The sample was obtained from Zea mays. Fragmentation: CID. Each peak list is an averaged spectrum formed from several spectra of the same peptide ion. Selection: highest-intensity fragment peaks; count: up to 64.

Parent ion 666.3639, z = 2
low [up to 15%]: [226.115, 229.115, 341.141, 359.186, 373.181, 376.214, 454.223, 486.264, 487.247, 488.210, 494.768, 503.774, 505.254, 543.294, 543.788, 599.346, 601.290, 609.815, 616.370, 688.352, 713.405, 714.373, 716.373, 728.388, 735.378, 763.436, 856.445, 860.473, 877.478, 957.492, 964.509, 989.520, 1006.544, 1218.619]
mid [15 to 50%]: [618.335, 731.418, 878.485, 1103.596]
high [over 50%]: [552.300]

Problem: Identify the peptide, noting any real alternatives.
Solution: LDPQFLLEQTK
ID confidence: near certain, 99%
Competing matches: none

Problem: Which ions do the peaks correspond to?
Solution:
- 376.214: y3
- 505.254: y4
- 618.335: y5
- 731.418: y6
- 878.485: y7
- 1006.544: y8
- 503.774: y8^2+
- 1103.596: y9
- 552.300: y9^2+
- 1218.619: y10
- 609.815: y10^2+
- 229.115: b2
- 454.223: b4
- 601.290: b5
- 714.373: b6
- 359.186: y3-NH3
- 487.247: y4-H2O
- 713.405: y6-H2O
- 860.473: y7-H2O
- 989.520: y8-NH3
- 494.768: y8-H2O^2+
- 543.294: y9-H2O^2+
- 543.788: y9-NH3^2+
- 226.115: int(PQ)
- 341.141: int(DPQ)
- 373.181: int(PQF)
- 486.264: int(PQFL)
- 488.210: int(DPQF)
- 599.346: int(PQFLL)
- 728.388: int(PQFLLE)

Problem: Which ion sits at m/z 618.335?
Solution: At m/z 618.335 the ion is y5, which denotes the last 5 residues (LEQTK), charge 1+.

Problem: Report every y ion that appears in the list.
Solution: y3, y4, y5, y6, y7, y8, y9 and y10.

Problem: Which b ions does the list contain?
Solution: b2, b4, b5 and b6.